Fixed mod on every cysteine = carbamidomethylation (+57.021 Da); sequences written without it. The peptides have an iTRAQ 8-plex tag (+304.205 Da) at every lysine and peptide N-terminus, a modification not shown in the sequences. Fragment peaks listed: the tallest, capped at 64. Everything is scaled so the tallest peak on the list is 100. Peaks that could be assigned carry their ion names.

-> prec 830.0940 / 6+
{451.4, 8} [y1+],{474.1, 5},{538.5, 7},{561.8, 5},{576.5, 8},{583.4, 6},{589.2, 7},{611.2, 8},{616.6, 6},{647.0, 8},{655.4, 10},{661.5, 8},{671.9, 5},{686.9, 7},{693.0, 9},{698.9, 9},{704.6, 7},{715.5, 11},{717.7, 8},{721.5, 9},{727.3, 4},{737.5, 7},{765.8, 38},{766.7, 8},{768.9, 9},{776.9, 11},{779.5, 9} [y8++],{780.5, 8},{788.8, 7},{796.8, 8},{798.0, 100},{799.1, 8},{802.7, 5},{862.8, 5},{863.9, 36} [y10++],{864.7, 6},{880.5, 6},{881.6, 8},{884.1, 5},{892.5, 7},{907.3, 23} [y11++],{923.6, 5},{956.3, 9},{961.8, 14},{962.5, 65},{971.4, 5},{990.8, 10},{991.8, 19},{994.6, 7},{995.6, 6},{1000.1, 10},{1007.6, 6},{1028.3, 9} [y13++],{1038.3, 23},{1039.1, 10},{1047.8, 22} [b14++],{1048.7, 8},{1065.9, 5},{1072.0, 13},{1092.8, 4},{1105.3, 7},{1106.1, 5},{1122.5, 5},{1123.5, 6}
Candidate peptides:
1) GKQAEVADQQTTDLPAENGETENQSPASEEEKEAK: 90%
Modifications: only the fixed ones
Molecular formula: C180[13C]28H340N56[15N]4O79
Monoisotopic mass: 4974.5253 Da
Precursor mass error: -1.0 ppm
Share of listed intensity explained: 14%
Cleavages seen: 6 of 34
From protein: High-mobility group nucleosome binding domain 1 (Hmgn1, Q5U1W8)
Neutral mass: 4974.520 Da
Order not shown by the fragments: G1-L14, P15-E22, N23-Q24, P26-A27, S28-A34

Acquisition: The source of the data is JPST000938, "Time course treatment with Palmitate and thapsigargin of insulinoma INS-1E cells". Biological source: Rattus rattus. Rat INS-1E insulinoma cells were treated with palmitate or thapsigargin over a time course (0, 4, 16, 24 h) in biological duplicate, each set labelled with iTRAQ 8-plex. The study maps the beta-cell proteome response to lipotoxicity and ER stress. The sample: material: INS-1E insulinoma cells; strain: INS-1E. Proteins were cut into peptides with trypsin. Fragmentation was carried out by CID, with LTQ Orbitrap Velos as the instrument. Expect fragment mass errors of up to 0.5 m/z.